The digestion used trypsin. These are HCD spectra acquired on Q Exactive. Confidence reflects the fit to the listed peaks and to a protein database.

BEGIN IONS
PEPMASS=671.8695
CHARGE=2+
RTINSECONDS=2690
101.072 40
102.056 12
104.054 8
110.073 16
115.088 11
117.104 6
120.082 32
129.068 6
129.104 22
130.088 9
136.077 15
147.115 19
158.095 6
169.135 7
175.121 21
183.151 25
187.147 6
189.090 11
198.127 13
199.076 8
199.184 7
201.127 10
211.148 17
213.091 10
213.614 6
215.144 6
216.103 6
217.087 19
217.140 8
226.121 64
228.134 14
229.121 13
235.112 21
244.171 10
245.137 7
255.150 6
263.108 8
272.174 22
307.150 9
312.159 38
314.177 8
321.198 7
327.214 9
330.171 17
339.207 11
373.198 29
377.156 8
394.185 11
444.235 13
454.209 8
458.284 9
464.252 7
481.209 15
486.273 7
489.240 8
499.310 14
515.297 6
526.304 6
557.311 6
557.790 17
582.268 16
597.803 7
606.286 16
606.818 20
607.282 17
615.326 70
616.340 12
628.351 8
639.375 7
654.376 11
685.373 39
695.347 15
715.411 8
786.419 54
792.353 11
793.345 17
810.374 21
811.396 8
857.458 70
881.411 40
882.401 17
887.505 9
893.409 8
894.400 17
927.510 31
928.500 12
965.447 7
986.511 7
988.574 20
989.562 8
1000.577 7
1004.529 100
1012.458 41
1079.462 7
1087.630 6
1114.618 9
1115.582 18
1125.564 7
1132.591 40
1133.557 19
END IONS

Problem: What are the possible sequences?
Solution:
* LPQFATGENLPR: firm, 99%

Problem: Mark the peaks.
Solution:
- 175.121: y1
- 272.174: y2
- 499.310: y4
- 628.351: y5
- 685.373: y6
- 786.419: y7
- 857.458: y8
- 1004.529: y9
- 1132.591: y10
- 615.326: y11++
- 211.148: b2
- 339.207: b3
- 486.273: b4
- 557.311: b5
- 158.095: y1-NH3
- 255.150: y2-NH3
- 986.511: y9-H2O
- 557.790: y10-H2O++
- 606.818: y11-NH3++
- 321.198: b3-H2O
- 183.151: a2
- 458.284: a4
- 101.072: immonium Q
- 102.056: immonium E
- 120.082: immonium F